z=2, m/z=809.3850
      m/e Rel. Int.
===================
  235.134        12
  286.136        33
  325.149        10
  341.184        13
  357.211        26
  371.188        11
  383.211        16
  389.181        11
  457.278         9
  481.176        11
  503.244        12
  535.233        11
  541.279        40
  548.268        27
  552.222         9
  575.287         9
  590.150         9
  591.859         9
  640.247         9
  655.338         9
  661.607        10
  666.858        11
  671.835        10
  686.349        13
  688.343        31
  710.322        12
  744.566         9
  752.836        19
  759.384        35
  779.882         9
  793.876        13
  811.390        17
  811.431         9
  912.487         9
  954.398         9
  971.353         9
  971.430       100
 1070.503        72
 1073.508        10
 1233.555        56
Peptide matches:
#1 LGDVYVN[Ammonia-loss]DAFGTAHR | 0.75
#2 another sequence or form | 0.25
Measured neutral mass: 1616.755 Da
Peak identities: b3 (286.136), y7-18^2 (371.188), y3 (383.211), y5 (541.279), b5 (548.268), y6 (688.343), y14^2 (752.836), y7 (759.384), y9-17 (954.398), y9 (971.430), y10 (1070.503), y11 (1233.555)

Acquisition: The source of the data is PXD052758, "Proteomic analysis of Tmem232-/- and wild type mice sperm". Derived from Mus musculus. Sample details: material: sperm from caudal epididymis; time: 8 weeks old; multiplexed genotypes: Tmem232 knockout and wild type. Proteolytic enzyme: trypsin. Source instrument: timsTOF Pro. Peaks come from MaxQuant's processed lists, in which most multiply charged fragments are given as 1+.